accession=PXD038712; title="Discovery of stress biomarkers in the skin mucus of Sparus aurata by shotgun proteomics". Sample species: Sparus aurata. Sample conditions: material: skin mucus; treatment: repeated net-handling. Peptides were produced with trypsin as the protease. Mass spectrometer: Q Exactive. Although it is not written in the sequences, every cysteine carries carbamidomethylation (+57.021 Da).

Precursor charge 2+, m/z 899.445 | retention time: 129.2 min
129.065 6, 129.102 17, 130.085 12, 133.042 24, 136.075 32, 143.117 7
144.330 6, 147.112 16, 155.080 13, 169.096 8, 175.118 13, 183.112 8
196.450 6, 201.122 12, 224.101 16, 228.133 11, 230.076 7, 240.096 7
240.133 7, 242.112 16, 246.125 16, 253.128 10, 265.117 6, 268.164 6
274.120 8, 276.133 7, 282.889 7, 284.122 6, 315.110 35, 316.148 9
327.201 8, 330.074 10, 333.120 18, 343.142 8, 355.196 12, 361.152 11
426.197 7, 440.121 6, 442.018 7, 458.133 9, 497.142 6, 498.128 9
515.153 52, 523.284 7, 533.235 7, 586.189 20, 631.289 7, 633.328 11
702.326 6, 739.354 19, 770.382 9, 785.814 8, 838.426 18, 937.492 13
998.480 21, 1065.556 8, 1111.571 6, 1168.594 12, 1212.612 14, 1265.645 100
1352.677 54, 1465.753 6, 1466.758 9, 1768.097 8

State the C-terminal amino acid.
Arginine [R].

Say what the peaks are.
175.118 y1 | 770.382 y6 | 998.480 y8 | 1111.571 y9 | 1168.594 y10 | 1265.645 y11 | 633.328 y11++ | 1352.677 y12 | 1465.753 y13 | 333.120 b3 | 533.235 b5 | 155.080 b2-H2O | 315.110 b3-H2O | 224.101 int. SPG-H2O | 242.112 int. SPG | 268.164 int. PGI | 343.142 int. CIS-H2O | 355.196 int. ISPG | 361.152 int. CIS | 133.042 imm(C(cam)) | 1466.758 y13 isotope

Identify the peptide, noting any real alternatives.
ATCISPGIVETEFAFR (high, 99%)

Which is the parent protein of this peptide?
Dehydrogenase/reductase SDR family member 11 (DHRS11, A0A671YFM2), residues 188 to 203.

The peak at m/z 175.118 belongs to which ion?
mz=175.118; ion=y1; description=the last residue (R), charge 1+

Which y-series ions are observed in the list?
y1, y6, y8, y9, y10, y11, y12 and y13.

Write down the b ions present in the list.
b3 and b5.